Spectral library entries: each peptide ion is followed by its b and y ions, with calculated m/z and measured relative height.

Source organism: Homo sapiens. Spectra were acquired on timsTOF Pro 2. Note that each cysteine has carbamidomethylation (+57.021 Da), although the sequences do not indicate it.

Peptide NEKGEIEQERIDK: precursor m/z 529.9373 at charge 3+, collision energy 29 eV
262.140	74	y2
375.224	36	y3
394.717	51	y6^2
429.209	51	b4
459.238	49	y7^2
515.780	41	y8^2
531.325	48	y4
558.252	32	b5
608.812	100	y10^2
660.367	48	y5
663.836	73	b11^2
671.336	33	b6
672.859	63	y11^2
721.350	59	b12^2
737.381	53	y12^2
788.426	37	y6
800.378	51	b7
917.469	45	y7
1216.617	14	y10

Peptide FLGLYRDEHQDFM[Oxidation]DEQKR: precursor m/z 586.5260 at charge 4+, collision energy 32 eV
303.214	62	y2
318.181	46	b3
411.692	88	y6^2
431.265	10	b4
431.272	40	y3
485.227	48	y7^2
542.740	74	y8^2
560.315	92	y4
566.283	100	b9^2
675.342	52	y5
687.826	51	b11^2
739.820	7	y11^2
822.377	46	y6
865.457	48	b7
994.499	70	b8
1041.969	31	y16^2
1084.473	67	y8
1131.558	23	b9
1212.531	60	y9
1259.617	53	b10
1374.644	23	b11

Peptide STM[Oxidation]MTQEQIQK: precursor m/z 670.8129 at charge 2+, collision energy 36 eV
336.122	53	b3
388.255	100	y3
516.314	74	y4
645.357	33	y5
773.415	38	y6
825.312	37	b7
874.463	56	y7
1005.503	44	y8
1152.539	55	y9
1194.513	9	b10

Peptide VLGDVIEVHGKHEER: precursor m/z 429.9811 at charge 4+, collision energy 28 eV
304.162	63	y2
385.208	83	b4
433.204	70	y3
446.723	100	y7^2
484.277	58	b5
496.257	66	y8^2
560.778	54	y9^2
570.263	50	y4
666.855	73	y11^2
698.358	33	y5
724.368	54	y12^2
752.879	69	y13^2
755.379	61	y6
892.438	37	y7
991.507	35	y8
1120.549	44	y9

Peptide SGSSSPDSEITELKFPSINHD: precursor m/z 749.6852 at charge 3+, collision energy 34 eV
232.093	50	b3
385.147	52	y3
406.157	41	b5
479.243	95	y8^2
650.830	20	y11^2
682.315	33	y6
815.410	59	y14^2
829.384	100	y7
921.449	63	y16^2
947.395	51	b10
957.479	41	y8
964.965	36	y17^2
1008.481	67	y18^2
1051.997	58	y19^2
1070.563	41	y9
1300.653	47	y11
1413.737	45	y12

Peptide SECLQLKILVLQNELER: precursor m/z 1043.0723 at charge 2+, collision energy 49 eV
417.246	38	y3
546.288	56	y4
660.331	56	y5
859.434	67	b7
901.474	48	y7
972.518	100	b8
1000.542	57	y8
1113.626	33	y9
1354.805	34	y11
1425.813	35	b12